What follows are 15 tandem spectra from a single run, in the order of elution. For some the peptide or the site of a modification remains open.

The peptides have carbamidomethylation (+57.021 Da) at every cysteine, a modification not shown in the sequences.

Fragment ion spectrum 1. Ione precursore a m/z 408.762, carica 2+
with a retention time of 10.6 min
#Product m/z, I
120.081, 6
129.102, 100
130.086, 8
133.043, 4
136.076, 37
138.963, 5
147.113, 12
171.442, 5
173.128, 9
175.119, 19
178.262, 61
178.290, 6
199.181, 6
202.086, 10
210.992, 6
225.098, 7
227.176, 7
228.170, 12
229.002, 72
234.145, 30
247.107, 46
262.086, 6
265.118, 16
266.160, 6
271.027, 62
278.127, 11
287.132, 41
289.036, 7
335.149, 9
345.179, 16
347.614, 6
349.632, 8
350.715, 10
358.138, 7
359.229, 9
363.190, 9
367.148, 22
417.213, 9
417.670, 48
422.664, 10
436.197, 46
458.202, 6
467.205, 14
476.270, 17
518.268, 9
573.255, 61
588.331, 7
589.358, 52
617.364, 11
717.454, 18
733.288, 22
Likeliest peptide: VKLIESK
Probability: 95%
Competing matches: none found
Peak identities:
129.102: y1-H2O
589.358: y5
234.145: y2
717.454: y6
476.270: y4
345.179: y3-H2O
147.113: y1
228.170: b2
350.715: y6-NH3²⁺
359.229: y6²⁺
363.190: y3
130.086: y1-NH3

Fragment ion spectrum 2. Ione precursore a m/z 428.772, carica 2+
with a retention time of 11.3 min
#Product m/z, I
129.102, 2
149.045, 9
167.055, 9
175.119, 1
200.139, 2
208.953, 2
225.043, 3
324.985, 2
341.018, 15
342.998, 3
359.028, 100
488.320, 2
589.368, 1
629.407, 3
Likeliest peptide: KAAANIIR
Probability: 90%
Competing matches: none found
Peak identities:
200.139: b2
175.119: y1

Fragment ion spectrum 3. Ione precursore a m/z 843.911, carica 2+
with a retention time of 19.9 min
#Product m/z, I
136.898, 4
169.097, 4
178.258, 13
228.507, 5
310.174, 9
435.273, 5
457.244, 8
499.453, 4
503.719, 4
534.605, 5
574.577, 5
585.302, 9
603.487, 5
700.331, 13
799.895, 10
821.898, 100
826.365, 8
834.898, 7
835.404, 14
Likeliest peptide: unassigned

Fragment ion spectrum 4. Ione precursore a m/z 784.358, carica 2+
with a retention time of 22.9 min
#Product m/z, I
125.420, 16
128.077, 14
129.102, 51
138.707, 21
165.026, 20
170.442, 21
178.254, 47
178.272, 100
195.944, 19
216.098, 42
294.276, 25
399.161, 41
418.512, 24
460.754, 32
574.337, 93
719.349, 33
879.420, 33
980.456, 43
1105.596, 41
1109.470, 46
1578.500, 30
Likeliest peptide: unknown

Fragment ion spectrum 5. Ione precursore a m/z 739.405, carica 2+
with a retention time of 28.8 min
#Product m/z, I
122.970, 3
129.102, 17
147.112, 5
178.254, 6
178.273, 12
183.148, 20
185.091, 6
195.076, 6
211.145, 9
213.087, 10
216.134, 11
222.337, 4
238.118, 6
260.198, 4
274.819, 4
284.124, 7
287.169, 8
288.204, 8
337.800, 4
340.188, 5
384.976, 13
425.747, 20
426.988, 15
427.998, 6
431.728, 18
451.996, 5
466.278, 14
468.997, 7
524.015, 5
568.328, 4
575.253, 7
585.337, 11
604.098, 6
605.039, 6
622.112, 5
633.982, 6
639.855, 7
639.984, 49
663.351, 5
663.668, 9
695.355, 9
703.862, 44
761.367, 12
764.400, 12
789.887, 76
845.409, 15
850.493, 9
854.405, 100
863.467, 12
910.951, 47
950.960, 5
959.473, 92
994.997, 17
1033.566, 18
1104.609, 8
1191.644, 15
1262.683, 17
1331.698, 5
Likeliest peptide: unidentified

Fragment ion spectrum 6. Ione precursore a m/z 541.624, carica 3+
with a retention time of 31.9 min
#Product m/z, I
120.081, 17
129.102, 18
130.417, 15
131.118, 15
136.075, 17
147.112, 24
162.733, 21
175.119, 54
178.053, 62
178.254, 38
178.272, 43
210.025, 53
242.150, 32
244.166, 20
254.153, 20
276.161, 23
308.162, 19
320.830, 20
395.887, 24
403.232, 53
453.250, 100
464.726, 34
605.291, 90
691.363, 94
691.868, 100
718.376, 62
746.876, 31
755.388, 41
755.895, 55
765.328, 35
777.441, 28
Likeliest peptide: LQIRHEQISDLDR
Probability: 99%
Competing matches: none found
Peak identities:
453.250: b7²⁺
691.868: y11²⁺ 13C
691.363: y11²⁺
605.291: y5
718.376: y6
755.895: y12²⁺ 13C
175.119: y1
403.232: y3
755.388: y12²⁺
242.150: b2
746.876: y12-NH3²⁺
777.441: b6

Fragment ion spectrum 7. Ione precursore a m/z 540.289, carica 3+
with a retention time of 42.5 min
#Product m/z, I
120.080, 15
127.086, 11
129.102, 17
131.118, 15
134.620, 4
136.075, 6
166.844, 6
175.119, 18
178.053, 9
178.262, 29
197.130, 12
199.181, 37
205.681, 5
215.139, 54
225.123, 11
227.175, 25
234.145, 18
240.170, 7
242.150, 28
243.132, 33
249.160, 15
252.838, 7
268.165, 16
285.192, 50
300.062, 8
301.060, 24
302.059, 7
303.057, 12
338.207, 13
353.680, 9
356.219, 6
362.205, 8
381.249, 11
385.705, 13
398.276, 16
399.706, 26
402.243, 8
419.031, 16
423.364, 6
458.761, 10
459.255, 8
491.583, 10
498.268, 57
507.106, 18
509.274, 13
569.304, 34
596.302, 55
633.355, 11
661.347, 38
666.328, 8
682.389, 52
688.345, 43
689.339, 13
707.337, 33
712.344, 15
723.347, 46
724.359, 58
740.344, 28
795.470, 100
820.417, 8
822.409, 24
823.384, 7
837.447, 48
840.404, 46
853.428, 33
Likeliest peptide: no confident match

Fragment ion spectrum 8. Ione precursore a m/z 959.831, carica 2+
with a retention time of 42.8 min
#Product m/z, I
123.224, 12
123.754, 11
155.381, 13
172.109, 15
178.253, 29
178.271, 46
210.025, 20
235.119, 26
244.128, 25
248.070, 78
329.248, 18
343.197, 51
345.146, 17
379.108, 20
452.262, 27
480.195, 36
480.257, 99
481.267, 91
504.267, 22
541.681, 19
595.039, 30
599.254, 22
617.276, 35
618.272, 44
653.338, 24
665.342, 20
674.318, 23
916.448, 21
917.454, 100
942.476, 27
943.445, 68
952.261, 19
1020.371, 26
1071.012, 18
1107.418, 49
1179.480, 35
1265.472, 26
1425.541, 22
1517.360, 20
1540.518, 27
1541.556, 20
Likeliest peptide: SCMDCSASYCNECFK
Probability: 90%
Competing matches: none found
Peak identities:
248.070: b2
1107.418: y8
1540.518: y12
1020.371: y7
1265.472: y10
1425.541: y11
379.108: b3

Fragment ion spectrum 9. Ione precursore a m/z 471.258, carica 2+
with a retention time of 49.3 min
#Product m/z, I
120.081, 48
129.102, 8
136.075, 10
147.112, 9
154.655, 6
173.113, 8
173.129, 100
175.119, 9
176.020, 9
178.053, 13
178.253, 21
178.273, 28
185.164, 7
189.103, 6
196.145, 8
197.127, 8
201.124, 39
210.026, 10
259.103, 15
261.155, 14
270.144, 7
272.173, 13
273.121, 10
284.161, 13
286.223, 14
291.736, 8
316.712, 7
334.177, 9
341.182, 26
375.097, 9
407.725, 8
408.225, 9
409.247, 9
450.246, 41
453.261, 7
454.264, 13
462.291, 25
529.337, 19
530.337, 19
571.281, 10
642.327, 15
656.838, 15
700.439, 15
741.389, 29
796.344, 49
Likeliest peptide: SIVAYFNK
Probability: 99%
Competing matches: none found
Peak identities:
173.129: a2
120.081: imm F
201.124: b2
741.389: y6
642.327: y5
261.155: y2
136.075: imm Y
571.281: y4
408.225: y3
147.112: y1
334.177: VAY internal
129.102: y1-H2O

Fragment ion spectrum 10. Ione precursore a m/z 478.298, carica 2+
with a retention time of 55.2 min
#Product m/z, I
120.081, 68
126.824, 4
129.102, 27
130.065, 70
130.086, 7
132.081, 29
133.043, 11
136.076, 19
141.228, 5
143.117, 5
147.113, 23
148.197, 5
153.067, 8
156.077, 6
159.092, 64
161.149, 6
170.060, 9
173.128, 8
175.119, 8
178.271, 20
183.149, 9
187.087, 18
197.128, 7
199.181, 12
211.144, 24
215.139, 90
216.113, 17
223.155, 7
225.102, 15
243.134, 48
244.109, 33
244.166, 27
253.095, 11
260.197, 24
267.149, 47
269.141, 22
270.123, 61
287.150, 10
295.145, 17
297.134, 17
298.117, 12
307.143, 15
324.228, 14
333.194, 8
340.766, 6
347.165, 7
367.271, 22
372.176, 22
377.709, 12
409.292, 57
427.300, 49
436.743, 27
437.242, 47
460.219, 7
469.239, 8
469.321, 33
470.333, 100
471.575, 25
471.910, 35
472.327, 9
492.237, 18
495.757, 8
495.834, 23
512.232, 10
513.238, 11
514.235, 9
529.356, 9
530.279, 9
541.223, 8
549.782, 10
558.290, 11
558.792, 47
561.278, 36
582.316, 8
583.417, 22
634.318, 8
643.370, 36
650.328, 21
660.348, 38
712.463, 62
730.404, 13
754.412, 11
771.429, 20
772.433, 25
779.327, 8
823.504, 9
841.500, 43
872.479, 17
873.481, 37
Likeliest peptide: no confident match

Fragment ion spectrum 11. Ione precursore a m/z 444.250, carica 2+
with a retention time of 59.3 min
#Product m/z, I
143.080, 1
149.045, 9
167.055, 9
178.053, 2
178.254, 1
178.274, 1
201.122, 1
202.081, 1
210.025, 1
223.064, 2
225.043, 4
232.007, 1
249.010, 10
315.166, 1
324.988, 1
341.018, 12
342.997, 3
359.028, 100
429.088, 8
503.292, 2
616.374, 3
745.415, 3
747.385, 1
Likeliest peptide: AAELTVQR
Probability: 90%
Competing matches: none found
Peak identities:
745.415: y6
616.374: y5
503.292: y4
143.080: b2

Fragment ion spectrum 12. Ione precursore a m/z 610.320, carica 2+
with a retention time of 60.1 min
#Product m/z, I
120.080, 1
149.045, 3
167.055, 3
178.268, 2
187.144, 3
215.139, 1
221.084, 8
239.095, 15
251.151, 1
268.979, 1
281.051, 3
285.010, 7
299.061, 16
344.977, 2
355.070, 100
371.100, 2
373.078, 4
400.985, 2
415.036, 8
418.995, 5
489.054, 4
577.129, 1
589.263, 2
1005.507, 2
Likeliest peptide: TLASAVACLEGK
Probability: 60%
Competing matches: none found
Peak identities:
187.144: a2
1005.507: y10
589.263: y5-NH3
215.139: b2

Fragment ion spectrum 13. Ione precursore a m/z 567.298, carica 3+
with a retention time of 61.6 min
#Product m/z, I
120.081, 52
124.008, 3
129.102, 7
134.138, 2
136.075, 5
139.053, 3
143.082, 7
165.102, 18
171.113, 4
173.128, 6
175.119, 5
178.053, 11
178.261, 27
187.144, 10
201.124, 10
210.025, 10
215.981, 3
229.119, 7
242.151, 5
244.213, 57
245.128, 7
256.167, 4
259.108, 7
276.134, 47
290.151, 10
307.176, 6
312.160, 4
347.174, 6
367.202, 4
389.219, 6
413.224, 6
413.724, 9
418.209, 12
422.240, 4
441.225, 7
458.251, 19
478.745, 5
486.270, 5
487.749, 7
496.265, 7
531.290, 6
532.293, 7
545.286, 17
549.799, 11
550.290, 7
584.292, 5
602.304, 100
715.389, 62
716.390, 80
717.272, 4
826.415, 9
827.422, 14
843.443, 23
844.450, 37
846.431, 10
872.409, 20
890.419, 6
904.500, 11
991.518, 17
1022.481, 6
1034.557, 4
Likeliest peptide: unassigned
Part of the spectrum fits: AAFQLGSPWR, 2+, precursor 566.80. Ions: b2 143.082, y1 175.119, b3 290.151, b4 418.209, y3 458.251, b5 531.290, y4 545.286, y5 602.304, y6 715.389, y7 843.443

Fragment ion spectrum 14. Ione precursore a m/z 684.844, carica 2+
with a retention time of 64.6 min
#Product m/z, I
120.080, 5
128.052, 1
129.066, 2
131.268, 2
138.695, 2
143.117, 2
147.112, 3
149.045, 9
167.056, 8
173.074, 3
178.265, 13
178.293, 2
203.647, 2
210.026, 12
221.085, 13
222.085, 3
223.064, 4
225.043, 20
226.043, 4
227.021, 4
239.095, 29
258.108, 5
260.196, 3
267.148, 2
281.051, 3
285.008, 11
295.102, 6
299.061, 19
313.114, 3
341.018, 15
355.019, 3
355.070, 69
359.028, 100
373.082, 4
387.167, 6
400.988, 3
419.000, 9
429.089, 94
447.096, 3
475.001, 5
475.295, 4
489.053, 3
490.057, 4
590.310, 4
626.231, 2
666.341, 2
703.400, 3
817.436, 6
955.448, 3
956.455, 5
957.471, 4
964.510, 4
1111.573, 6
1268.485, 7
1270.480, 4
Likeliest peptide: EQFFNLDTNIK
Probability: 90%
Competing matches: none found
Peak identities:
1111.573: y9
817.436: y7
387.167: b3-H2O
120.080: imm F
258.108: b2
590.310: y5
964.510: y8
703.400: y6
147.112: y1
260.196: y2

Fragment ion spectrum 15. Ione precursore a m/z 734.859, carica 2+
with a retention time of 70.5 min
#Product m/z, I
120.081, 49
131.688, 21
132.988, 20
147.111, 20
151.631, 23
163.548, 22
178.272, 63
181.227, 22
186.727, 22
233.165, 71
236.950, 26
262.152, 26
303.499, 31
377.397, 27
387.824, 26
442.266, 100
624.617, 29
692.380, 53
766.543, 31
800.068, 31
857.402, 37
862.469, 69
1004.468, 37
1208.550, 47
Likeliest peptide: IFGFFNDGEPPTK
Probability: 90%
Competing matches: none found
Peak identities:
442.266: y4
233.165: a2
120.081: imm F
1208.550: y11
857.402: y8
1004.468: y9
147.111: y1

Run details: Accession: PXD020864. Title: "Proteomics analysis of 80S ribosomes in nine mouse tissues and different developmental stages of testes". This sample is of Mus musculus origin. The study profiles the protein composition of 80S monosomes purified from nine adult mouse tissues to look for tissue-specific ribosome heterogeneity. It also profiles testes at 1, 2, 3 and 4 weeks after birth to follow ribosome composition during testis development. Experimental condition: material: testis; time: adult; extract: 80S ribosome (monosome) proteins. Cleaved with trypsin. Measured on Orbitrap Fusion Lumos (HCD).